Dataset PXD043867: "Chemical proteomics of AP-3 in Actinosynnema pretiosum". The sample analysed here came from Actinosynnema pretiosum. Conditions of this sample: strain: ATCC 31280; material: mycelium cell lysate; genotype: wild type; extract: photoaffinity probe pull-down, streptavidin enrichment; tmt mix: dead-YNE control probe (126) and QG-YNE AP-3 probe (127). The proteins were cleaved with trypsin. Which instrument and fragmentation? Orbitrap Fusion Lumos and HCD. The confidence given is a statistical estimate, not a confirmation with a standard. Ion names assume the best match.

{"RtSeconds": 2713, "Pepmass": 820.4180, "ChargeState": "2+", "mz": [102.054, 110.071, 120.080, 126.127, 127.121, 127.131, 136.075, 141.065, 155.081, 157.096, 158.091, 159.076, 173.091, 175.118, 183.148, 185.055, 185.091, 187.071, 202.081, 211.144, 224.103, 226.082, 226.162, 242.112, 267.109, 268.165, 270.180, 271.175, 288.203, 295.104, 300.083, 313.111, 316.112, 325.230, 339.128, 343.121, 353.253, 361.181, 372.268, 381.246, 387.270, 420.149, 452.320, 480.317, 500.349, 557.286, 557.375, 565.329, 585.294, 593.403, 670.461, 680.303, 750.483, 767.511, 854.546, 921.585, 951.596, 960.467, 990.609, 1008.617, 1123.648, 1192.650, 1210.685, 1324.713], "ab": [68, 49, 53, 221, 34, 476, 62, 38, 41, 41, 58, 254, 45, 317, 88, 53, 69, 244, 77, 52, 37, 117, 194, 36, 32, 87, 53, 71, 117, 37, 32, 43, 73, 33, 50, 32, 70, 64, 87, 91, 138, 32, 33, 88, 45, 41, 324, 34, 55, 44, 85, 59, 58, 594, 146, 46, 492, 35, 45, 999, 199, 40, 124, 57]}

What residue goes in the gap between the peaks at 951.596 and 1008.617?
Observed 57.021, residue mass 57.021, matched to glycine (G).

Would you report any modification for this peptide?
No modification to report.

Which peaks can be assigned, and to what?
175.118 y1; 288.203 y2; 387.270 y3; 500.349 y4; 557.375 y5; 670.461 y6; 767.511 y7; 854.546 y8; 951.596 y9; 1008.617 y10; 1123.648 y11; 1210.685 y12; 1324.713 y13; 187.071 b2; 316.112 b3; 158.091 y1-17; 271.175 y2-17; 750.483 y7-17; 990.609 y10-18; 159.076 a2; 155.081 internal-GP; 157.096 internal-PS-28; 183.148 internal-PI-28; 185.091 internal-PS; 202.081 internal-NS; 211.144 internal-PI; 224.103 internal-GPS-18; 242.112 internal-GPS; 268.165 internal-PIG; 270.180 internal-GLV; 381.246 internal-PIGL; 480.317 internal-PIGLV; 565.329 internal-PSPIGL; 593.403 internal-PIGLVL; 102.054 E immonium

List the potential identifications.
DAENSDGPSPIGLVLR
How sure: 99%

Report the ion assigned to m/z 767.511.
m/z 767.511 is identified as y7, representing the last 7 residues (PIGLVLR), charge 1+.